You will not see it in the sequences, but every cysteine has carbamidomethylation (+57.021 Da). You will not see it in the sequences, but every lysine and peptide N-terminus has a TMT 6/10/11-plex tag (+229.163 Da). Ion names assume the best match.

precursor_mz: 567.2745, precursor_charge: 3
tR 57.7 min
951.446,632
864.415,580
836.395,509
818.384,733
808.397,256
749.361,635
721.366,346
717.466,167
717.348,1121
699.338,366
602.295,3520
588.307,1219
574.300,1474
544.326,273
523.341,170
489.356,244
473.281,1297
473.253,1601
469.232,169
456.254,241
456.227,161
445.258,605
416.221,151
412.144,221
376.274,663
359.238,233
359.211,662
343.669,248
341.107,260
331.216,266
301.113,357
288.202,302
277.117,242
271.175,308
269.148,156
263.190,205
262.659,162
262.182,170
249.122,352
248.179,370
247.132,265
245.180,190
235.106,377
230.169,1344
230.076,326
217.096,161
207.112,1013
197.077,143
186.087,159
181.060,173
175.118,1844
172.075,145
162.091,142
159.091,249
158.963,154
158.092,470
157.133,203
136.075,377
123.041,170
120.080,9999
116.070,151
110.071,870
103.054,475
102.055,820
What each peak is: y1 at 175.118; y2 at 288.202; y3 at 359.238; y4 at 473.281; y5 at 588.307; y6 at 717.348; y7 at 864.415; y8 at 951.446; b1 at 359.211; b2 at 473.253; b3 at 602.295; b4 at 749.361; b5 at 836.395; y1-17 at 158.092; y2-17 at 271.175; y4-17 at 456.254; y6-18 at 699.338; b2-17 at 456.227; b5-18 at 818.384; a1 at 331.216; a2 at 445.258; a3 at 574.300; a4 at 721.366; a5 at 808.397; int NA at 186.087; int FS-28 at 207.112; int FS-18 at 217.096; int DN at 230.076; int FS at 235.106; int EF-28 at 249.122; int EF at 277.117; int DNA at 301.113; E immonium at 102.055; F immonium at 120.080; whole tag at 230.169
Candidate: ENEFSFEDNAIR
Match probability: 0.99
Other possibilities: none in contention
Modified residues: only the fixed ones
Chemical formula: C71[13C]4H111N18[15N]O26
Calculated mass: 1698.8052 Da
Bonds covered: 11 of 11
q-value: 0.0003
Measured neutral mass: 1698.802 Da
Stretches of unproven order: none

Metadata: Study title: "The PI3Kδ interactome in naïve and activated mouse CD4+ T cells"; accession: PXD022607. The sample derives from Mus musculus. Affinity purification of biotin-tagged PI3K p110δ from primary mouse CD4+ T cells, compared with control purifications from BirA-only mice, identifies the p110δ interactome. Purifications from unstimulated and TCR-stimulated cells were compared, and the interactome of naïve CD4+ T cells was compared with that of IL-2-expanded T cell blasts. Three independent experiments were TMT10plex-labelled and pooled. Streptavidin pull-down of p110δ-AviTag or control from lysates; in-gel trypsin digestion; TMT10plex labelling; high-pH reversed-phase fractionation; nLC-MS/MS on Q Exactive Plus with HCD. Experimental condition: material: CD4+ T cell blasts; extract: streptavidin affinity purification; mixed: p110δ-AviTag vs control pull-down, unstimulated vs TCR-stimulated. The digestion used trypsin. The spectra come from Q Exactive Plus, and fragmentation was by HCD.